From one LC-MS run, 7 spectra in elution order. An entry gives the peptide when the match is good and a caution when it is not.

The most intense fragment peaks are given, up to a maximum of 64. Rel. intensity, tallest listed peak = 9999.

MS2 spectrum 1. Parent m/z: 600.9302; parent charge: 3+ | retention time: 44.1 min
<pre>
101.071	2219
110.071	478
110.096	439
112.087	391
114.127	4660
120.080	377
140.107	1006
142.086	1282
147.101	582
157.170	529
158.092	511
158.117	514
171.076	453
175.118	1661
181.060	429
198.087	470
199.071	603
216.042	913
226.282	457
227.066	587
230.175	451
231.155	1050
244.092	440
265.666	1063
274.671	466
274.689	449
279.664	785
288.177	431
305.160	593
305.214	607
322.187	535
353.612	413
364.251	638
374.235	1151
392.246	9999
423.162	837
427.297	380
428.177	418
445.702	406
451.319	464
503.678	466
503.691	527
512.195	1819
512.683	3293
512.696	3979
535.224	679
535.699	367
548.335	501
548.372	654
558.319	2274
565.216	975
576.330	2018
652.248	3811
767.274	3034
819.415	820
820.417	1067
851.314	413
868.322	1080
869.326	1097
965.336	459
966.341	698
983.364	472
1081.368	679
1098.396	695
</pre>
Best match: (+304.21)-SPSQDNTDSY(+79.97)FR [99%]
Share of listed intensity explained: 49%
Annotation:
| m/z | ion |
|---|---|
| 101.071 | immonium Q |
| 112.087 | immonium R-17 |
| 120.080 | immonium F |
| 158.092 | y1-17 |
| 175.118 | y1 |
| 216.042 | immonium Y(ph) |
| 244.092 | internal QD |
| 305.160 | y2-17 |
| 305.214 | tag ion |
| 322.187 | y2 |
| 364.251 | a1 |
| 392.246 | b1 |
| 428.177 | internal PSQD |
| 548.335 | a3 |
| 558.319 | b3-18 |
| 565.216 | y3 |
| 576.330 | b3 |
| 652.248 | y4 |
| 767.274 | y5 |
| 819.415 | b5 |
| 868.322 | y6 |
| 869.326 | y6 M+1 |
| 965.336 | y7-17 |

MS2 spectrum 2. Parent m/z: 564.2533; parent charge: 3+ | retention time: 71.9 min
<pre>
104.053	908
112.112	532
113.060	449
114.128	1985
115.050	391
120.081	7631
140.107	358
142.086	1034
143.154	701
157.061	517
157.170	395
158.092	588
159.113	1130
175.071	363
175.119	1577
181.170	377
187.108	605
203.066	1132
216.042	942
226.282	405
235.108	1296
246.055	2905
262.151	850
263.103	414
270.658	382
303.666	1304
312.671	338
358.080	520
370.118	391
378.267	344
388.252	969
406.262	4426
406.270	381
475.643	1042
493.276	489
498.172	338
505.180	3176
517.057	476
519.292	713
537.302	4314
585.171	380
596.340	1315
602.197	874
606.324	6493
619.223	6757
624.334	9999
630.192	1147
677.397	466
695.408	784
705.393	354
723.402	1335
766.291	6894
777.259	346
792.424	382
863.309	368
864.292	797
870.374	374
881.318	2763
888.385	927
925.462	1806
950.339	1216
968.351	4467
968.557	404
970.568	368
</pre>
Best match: (+304.21)-TMSVSDFNY(+79.97)SR [99%]
Share of listed intensity explained: 79%
Annotation:
| m/z | ion |
|---|---|
| 104.053 | immonium M |
| 120.081 | immonium F |
| 158.092 | y1-17 |
| 159.113 | internal SV-28 |
| 175.071 | internal SD-28 |
| 175.119 | y1 |
| 187.108 | internal SV |
| 203.066 | internal SD |
| 216.042 | immonium Y(ph) |
| 235.108 | internal DF-28 |
| 262.151 | y2 |
| 263.103 | internal DF |
| 358.080 | internal NY(+79.97) |
| 378.267 | a1 |
| 406.262 | b1 |
| 505.180 | y3 |
| 519.292 | b2-18 |
| 537.302 | b2 |
| 596.340 | a3 |
| 602.197 | y4-17 |
| 606.324 | b3-18 |
| 619.223 | y4 |
| 624.334 | b3 |
| 695.408 | a4 |
| 705.393 | b4-18 |
| 723.402 | b4 |
| 766.291 | y5 |
| 792.424 | b5-18 |
| 863.309 | y6-18 |
| 864.292 | y6-17 |
| 881.318 | y6 |
| 925.462 | b6 |
| 950.339 | y7-18 |
| 968.351 | y7 |

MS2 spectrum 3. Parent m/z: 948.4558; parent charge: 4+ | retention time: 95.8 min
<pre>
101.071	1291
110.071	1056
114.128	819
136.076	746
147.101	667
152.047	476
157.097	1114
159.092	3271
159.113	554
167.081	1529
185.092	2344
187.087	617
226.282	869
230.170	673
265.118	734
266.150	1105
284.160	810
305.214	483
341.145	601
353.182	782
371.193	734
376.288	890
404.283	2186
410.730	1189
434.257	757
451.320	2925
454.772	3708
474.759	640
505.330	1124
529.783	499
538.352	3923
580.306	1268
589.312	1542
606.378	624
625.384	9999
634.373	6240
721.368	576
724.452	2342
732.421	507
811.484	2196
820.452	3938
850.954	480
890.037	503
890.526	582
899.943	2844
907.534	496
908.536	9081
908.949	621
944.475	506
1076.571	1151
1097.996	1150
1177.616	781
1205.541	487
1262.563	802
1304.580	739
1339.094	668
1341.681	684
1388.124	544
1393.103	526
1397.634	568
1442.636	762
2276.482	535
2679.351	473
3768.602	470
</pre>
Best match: (+304.21)-VTEWQQTYTY(+79.97)DSGIHSGANTC(+57.02)VPSVSSK(+304.21) [55%] / (+304.21)-VTEWQQTYTYDSGIHSGANT(+79.97)C(+57.02)VPSVSSK(+304.21) [10%] / (+304.21)-VTEWQQTYTYDSGIHS(+79.97)GANTC(+57.02)VPSVSSK(+304.21) [10%] / (+304.21)-VTEWQQTYTYDS(+79.97)GIHSGANTC(+57.02)VPSVSSK(+304.21) [10%]
Annotation for the leading candidate:
| m/z | ion |
|---|---|
| 101.071 | immonium Q |
| 110.071 | immonium H |
| 136.076 | immonium Y |
| 157.097 | internal PS-28 |
| 159.092 | immonium W |
| 167.081 | internal PS-18 |
| 185.092 | internal PS |
| 265.118 | internal TY |
| 266.150 | internal VPS-18 |
| 284.160 | internal VPS |
| 305.214 | tag ion |
| 371.193 | internal PSVS |
| 376.288 | a1 |
| 404.283 | b1 |
| 451.320 | y1 |
| 454.772 | y6^2+ |
| 505.330 | b2 |
| 538.352 | y2 |
| 606.378 | a3 |
| 625.384 | y3 |
| 634.373 | b3 |
| 724.452 | y4 |
| 811.484 | y5 |
| 820.452 | b4 |
| 890.526 | y6-18 |
| 908.536 | y6 |
| 944.475 | y16-17^2+ |
| 1076.571 | b6 |
| 1177.616 | b7 |

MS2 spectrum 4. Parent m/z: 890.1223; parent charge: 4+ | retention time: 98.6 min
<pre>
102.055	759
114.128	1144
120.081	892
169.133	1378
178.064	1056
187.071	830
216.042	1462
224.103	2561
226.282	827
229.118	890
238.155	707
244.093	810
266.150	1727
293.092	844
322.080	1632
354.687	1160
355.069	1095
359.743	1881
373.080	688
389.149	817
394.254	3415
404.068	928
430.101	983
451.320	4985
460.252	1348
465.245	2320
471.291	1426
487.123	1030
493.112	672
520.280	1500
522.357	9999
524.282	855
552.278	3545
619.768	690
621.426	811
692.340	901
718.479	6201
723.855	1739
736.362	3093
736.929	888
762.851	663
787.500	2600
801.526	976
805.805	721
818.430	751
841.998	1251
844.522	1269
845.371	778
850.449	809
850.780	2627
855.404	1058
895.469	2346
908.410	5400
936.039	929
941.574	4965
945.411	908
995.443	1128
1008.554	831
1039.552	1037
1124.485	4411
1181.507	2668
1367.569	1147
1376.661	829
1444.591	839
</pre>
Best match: (+304.21)-C(+57.02)SPSGDSEGGEY(+79.97)C(+57.02)SILDC(+57.02)C(+57.02)PGS(+79.97)PVAK(+304.21) [95%]
Share of listed intensity explained: 69%
Annotation:
| m/z | ion |
|---|---|
| 102.055 | immonium E |
| 187.071 | internal EG |
| 216.042 | immonium Y(ph) |
| 229.118 | internal LD |
| 244.093 | internal EGG |
| 322.080 | internal PGS(+79.97) |
| 355.069 | internal EY(+79.97)-18 |
| 359.743 | y4^2+ |
| 373.080 | internal EY(+79.97) |
| 389.149 | internal LDC(+57.02) |
| 394.254 | y5-98^2+ |
| 404.068 | internal Y(+79.97)C(+57.02) |
| 430.101 | internal GEY(+79.97) |
| 451.320 | y1 |
| 465.245 | b1 |
| 471.291 | y7-98^2+ |
| 487.123 | internal GGEY(+79.97) |
| 520.280 | y7^2+ |
| 522.357 | y2 |
| 524.282 | a2 |
| 552.278 | b2 |
| 621.426 | y3 |
| 718.479 | y4 |
| 736.362 | b4 |
| 787.500 | y5-98 |
| 844.522 | y6-98 |
| 908.410 | b6 |
| 941.574 | y7-98 |
| 995.443 | b7 |
| 1039.552 | y7 |
| 1124.485 | b8 |
| 1181.507 | b9 |
| 1367.569 | b11 |
| 1376.661 | y10-98 |

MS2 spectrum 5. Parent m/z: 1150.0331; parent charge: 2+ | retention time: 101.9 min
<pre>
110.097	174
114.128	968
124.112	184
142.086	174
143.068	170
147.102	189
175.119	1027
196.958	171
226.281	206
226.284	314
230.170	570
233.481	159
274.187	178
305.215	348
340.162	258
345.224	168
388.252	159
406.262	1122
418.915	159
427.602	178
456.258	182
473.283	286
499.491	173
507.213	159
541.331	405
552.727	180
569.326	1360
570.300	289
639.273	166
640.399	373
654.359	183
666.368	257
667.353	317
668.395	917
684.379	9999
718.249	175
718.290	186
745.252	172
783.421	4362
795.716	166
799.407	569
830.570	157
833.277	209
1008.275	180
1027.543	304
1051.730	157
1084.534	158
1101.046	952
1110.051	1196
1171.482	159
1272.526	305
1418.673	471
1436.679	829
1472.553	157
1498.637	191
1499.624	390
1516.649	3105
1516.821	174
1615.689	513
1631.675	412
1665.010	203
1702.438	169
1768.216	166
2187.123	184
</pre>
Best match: (+304.21)-TYVDPFTY(+79.97)EDPNQAVR [99%]
Share of listed intensity explained: 75%
Annotation:
| m/z | ion |
|---|---|
| 175.119 | y1 |
| 274.187 | y2 |
| 305.215 | tag ion |
| 340.162 | internal PNQ |
| 345.224 | y3 |
| 406.262 | b1 |
| 456.258 | y4-17 |
| 473.283 | y4 |
| 541.331 | a2 |
| 569.326 | b2 |
| 570.300 | y5-17 |
| 640.399 | a3 |
| 667.353 | y6-17 |
| 668.395 | b3 |
| 684.379 | y6 |
| 718.249 | internal PFTY(+79.97)E |
| 783.421 | b4 |
| 799.407 | y7 |
| 833.277 | internal PFTY(+79.97)ED |
| 1027.543 | b6 |
| 1101.046 | precursor-98^2+ |
| 1171.482 | y9 |
| 1272.526 | y10 |
| 1498.637 | y12-18 |
| 1499.624 | y12-17 |
| 1516.649 | y12 |
| 1615.689 | b10 |
| 1631.675 | y13 |

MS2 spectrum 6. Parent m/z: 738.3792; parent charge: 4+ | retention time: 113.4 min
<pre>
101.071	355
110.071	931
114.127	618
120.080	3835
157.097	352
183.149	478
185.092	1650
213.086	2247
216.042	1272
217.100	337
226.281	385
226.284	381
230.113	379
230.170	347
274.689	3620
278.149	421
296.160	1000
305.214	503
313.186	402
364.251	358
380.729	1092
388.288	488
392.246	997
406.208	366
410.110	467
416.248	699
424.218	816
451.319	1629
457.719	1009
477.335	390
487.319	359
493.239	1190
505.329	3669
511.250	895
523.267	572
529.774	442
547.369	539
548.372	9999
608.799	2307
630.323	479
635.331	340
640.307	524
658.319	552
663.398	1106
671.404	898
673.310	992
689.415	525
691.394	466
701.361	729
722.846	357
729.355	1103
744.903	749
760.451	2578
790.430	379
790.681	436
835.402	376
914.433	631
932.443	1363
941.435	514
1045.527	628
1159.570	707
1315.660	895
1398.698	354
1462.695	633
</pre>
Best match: (+304.21)-SLPSY(+79.97)LNGVM(+15.99)PPTQSFAPDPK(+304.21) [99%]
Share of listed intensity explained: 73%
Annotation:
| m/z | ion |
|---|---|
| 101.071 | immonium Q |
| 120.080 | immonium F |
| 157.097 | internal GV |
| 185.092 | internal PS |
| 213.086 | internal PD |
| 216.042 | immonium Y(ph) |
| 230.113 | internal TQ |
| 274.689 | y2^2+ |
| 278.149 | internal PPT-18 |
| 296.160 | internal PPT |
| 305.214 | tag ion |
| 364.251 | a1 |
| 380.729 | y4^2+ |
| 392.246 | b1 |
| 416.248 | y5^2+ |
| 424.218 | internal PPTQ |
| 451.319 | y1 |
| 477.335 | a2 |
| 487.319 | b2-18 |
| 505.329 | b2 |
| 511.250 | internal PPTQS |
| 548.372 | y2 |
| 658.319 | internal PPTQSF |
| 663.398 | y3 |
| 671.404 | b4-18 |
| 689.415 | b4 |
| 744.903 | y11^2+ |
| 760.451 | y4 |
| 914.433 | b5-18 |
| 932.443 | b5 |
| 1045.527 | b6 |
| 1159.570 | b7 |
| 1315.660 | b9 |
| 1398.698 | b10-64 |
| 1462.695 | b10 |

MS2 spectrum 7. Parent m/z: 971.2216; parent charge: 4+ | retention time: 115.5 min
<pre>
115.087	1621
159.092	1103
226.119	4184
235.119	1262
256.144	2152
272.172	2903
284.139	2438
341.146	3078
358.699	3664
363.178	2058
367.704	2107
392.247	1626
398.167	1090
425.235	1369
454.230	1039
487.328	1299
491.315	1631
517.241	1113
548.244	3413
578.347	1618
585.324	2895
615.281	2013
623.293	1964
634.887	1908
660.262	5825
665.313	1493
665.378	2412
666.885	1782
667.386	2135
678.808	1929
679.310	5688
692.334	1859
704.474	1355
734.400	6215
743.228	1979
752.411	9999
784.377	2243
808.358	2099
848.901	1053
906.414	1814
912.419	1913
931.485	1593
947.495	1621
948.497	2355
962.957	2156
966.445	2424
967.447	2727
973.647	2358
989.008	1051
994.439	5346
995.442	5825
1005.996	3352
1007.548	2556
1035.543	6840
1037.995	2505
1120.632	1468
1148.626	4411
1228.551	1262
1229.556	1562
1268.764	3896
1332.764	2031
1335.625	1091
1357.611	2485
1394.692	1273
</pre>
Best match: (+304.21)-SVSSSPWLPQDGFDPSDY(+79.97)AEPM(+15.99)DAVVK(+304.21)PR [70%] / (+304.21)-SVSSSPWLPQDGFDPS(+79.97)DYAEPM(+15.99)DAVVK(+304.21)PR [20%]
Annotation for the leading candidate:
| m/z | ion |
|---|---|
| 159.092 | immonium W |
| 272.172 | y2 |
| 341.146 | internal PQD |
| 392.247 | b1 |
| 398.167 | internal PQDG |
| 454.230 | internal LPQD |
| 487.328 | y6^2+ |
| 491.315 | b2 |
| 578.347 | b3 |
| 634.887 | y9-64^2+ |
| 660.262 | internal PQDGFD |
| 665.378 | b4 |
| 666.885 | y9^2+ |
| 667.386 | y9^2+ M+1 |
| 692.334 | y15^3+ |
| 704.474 | y3 |
| 734.400 | b5-18 |
| 743.228 | internal PSDY(+79.97)AE |
| 752.411 | b5 |
| 973.647 | y6 |
| 1005.996 | y15-64^2+ |
| 1007.548 | a7 |
| 1035.543 | b7 |
| 1037.995 | y15^2+ |
| 1120.632 | a8 |
| 1148.626 | b8 |
| 1268.764 | y9-64 |
| 1332.764 | y9 |

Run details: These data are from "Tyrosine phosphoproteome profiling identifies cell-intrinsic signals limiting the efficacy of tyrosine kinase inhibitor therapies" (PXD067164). Origin (species): Homo sapiens. Conditions of this sample: material: cultured cancer cells; medium: RPMI-1640 with 10% FBS; extract: phosphotyrosine peptide immunoprecipitation then Fe-NTA enrichment. Proteolysis: trypsin. MS/MS on Orbitrap Exploris 480, fragmentation by HCD.